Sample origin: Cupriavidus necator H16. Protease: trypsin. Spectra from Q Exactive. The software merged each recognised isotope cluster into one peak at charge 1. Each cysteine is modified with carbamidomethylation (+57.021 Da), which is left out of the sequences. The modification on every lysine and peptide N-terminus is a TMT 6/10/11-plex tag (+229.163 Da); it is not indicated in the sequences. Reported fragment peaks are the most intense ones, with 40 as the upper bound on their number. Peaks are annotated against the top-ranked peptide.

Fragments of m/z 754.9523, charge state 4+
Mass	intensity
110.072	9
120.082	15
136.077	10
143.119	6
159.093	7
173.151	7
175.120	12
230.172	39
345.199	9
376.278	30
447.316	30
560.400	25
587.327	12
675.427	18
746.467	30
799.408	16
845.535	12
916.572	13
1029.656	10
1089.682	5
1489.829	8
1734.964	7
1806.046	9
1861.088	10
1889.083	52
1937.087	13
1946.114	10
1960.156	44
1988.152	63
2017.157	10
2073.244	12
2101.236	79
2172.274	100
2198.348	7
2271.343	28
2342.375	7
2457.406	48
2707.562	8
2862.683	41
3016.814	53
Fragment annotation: {"376.278": "y1", "447.316": "y2", "560.400": "y3", "675.427": "y4", "746.467": "y5", "845.535": "y6", "916.572": "y7", "1029.656": "y8", "345.199": "b1", "587.327": "b3", "799.408": "b5", "1889.083": "b10", "1988.152": "b11", "2101.236": "b12", "2172.274": "b13", "2271.343": "b14", "2342.375": "b15", "2457.406": "b16", "1861.088": "a10", "1960.156": "a11", "2073.244": "a12", "3016.814": "prec", "120.082": "imm(F)", "230.172": "cleaved tag"}
Call: DIEPDKFKNNVLAVADLAK (confident)
Chemical formula: C126[13C]16H234N28[15N]4O38
Theoretical neutral mass: 3015.7780 Da
Mass error: +0.7 ppm
Matched intensity: 82%
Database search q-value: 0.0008
Protein's organism: Cupriavidus necator
Measured neutral mass: 3015.780 Da
Order not fixed by the main ion series: I2-E3, P4-D5, K6-N10